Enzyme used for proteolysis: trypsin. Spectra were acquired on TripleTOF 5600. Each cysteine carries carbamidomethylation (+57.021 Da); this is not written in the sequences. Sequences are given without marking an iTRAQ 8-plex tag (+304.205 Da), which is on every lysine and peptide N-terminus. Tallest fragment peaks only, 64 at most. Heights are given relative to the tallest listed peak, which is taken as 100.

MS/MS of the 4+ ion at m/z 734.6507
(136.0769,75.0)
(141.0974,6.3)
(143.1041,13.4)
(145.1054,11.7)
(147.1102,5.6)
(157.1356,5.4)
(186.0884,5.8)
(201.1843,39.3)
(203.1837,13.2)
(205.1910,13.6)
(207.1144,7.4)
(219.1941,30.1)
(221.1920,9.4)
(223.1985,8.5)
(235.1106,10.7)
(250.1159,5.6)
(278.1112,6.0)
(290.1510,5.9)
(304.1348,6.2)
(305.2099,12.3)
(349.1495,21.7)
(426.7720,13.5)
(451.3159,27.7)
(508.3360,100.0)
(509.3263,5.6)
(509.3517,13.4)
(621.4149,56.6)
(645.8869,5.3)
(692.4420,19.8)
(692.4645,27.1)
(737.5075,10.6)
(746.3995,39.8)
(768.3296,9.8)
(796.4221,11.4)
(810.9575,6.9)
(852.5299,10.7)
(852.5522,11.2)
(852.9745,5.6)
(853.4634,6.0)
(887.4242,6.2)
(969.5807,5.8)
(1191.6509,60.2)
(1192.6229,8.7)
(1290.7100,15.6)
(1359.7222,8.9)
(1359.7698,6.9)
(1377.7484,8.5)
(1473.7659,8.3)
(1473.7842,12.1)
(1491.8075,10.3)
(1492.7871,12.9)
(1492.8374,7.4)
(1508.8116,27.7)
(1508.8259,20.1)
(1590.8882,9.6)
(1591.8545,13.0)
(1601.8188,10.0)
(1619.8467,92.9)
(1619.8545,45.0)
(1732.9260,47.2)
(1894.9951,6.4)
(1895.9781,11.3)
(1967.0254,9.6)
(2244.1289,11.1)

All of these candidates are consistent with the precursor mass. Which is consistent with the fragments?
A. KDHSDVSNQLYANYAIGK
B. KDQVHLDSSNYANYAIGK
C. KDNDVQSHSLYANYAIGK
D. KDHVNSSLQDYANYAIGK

Option A. Matched fragment ions of the b and y series: 17 for A, 13 for B, 13 for C and 12 for D.

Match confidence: very high
Peaks accounted for: y1 = 451.32, y2 = 508.34, y3 = 621.41, y4 = 692.46, b1 = 737.51, b2 = 852.53, b2++ = 426.77, b5 = 1191.65, b6 = 1290.71, b7 = 1377.75, b8 = 1491.81, b8++ = 746.40, b9 = 1619.85, b10 = 1732.93, b11 = 1895.98, b12 = 1967.03, b14 = 2244.13, b7-H2O = 1359.72, b8-H2O = 1473.78, b9-H2O = 1601.82, a9 = 1591.85, int NY-CO = 250.12, int NY = 278.11, int YAN = 349.15, immonium Y = 136.08, tag ion = 305.21